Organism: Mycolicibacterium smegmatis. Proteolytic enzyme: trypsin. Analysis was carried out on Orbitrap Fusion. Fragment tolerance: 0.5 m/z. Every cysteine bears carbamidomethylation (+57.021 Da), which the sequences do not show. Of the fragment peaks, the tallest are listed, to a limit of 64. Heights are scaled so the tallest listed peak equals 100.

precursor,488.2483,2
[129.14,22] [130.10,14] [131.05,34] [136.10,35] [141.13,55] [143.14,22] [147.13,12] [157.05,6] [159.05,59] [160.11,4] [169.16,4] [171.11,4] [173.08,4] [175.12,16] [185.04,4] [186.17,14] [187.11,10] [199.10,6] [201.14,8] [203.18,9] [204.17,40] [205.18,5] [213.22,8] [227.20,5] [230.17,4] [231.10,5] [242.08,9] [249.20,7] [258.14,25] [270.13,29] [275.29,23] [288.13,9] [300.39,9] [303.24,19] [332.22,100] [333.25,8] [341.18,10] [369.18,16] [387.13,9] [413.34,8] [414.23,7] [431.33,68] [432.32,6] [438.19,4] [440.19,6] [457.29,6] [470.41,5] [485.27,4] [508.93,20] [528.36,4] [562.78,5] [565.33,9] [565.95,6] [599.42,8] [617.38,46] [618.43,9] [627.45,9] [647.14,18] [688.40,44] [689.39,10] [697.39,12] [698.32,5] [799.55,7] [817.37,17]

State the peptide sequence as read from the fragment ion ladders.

From precursor m/z 488.2483 and charge 2+, the neutral mass comes to 974.482 Da.

y ladder, read from the C-terminal end, beginning with water plus a proton (19.018):
y1 147.13: +128.11 = K/Q
y2 204.17: +57.04 = G
y3 275.29: +71.12 = A
y4 332.22: +56.93 = G
y5 431.33: +99.11 = V
y6 617.38: +186.05 = W
y7 688.40: +71.02 = A
y8 817.37: +128.97 = E
MH+ - last y ion: 158.12 = a gap consistent with A + S, or G + T

Combined: [158.12 Da]EAWVGAG(K/Q). These steps give only the mass of each gap.

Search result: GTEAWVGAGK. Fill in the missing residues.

158.12: GT, 158.069 by calculation
Total: 974.482 Da calculated, 974.482 Da from the precursor.

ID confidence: very strong, 99%
Annotated peaks: 129.14 y1-H2O; 131.05 a2; 141.13 b2-H2O; 147.13 y1; 186.17 y2-H2O; 204.17 y2; 258.14 y3-NH3; 270.13 b3-H2O; 275.29 y3; 288.13 b3; 332.22 y4; 341.18 b4-H2O; 431.33 y5; 432.32 y5 M+1; 617.38 y6; 618.43 y6 M+1; 688.40 y7; 689.39 y7 M+1; 817.37 y8